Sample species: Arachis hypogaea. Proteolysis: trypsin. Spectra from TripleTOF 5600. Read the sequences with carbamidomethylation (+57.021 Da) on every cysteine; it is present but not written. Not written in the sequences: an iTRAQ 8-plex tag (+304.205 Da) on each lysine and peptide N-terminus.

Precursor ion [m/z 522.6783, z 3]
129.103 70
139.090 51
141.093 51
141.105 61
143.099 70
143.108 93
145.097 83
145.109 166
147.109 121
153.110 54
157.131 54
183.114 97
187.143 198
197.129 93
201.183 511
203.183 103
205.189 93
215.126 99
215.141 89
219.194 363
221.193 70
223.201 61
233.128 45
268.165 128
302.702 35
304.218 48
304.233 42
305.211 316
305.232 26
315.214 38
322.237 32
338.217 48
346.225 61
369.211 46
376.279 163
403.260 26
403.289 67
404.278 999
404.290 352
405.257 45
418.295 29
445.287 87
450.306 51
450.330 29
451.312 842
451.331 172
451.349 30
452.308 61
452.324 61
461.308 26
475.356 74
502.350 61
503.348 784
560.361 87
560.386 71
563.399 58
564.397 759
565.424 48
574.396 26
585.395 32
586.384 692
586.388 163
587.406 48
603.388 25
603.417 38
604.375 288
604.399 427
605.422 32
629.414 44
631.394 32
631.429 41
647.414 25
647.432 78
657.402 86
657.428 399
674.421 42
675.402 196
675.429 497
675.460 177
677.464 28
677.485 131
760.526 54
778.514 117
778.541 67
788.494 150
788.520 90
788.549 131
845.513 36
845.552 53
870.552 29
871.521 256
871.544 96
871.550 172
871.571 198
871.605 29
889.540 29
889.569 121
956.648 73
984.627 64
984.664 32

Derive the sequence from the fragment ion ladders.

For the precursor at m/z 522.6783 in charge state 3+, the neutral mass is 1565.013 Da.

y ions in order from the C-terminus, measured from water plus a proton (19.018):
y1 451.312: +432.294 = K(+304.21)
y2 564.397: +113.085 = L/I
y3 677.485: +113.088 = L/I
y4 778.541: +101.056 = T
From: last y ion; to: whole peptide (MH+); difference: 787.48 = a stretch of undetermined residues

The b ladder begins at 1.007 (a proton) and is read from the N-terminus:
b1 404.278: +403.271 = V with the terminal +304.21
b2 503.348: +99.070 = V
b3 604.399: +101.051 = T
b4 675.429: +71.030 = A
b5 788.520: +113.091 = L/I
b6 889.569: +101.049 = T
The last b ion falls 658.44 short of MH+ minus water, which corresponds to a stretch of undetermined residues

The peptide assignment is VVTALTLLK, for which the calculated mass is 1565.038 Da. Telling L from I takes more than these masses.

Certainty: 0.99
Identified fragments: 305.21: tag ion; 376.28: a1; 404.28: b1; 451.31: y1; 475.36: a2; 503.35: b2; 564.40: y2; 586.39: b3-H2O; 604.40: b3; 657.43: b4-H2O; 675.43: b4; 677.49: y3; 760.53: y4-H2O; 778.54: y4; 788.52: b5; 871.55: b6-H2O; 889.57: b6; 984.63: b7-H2O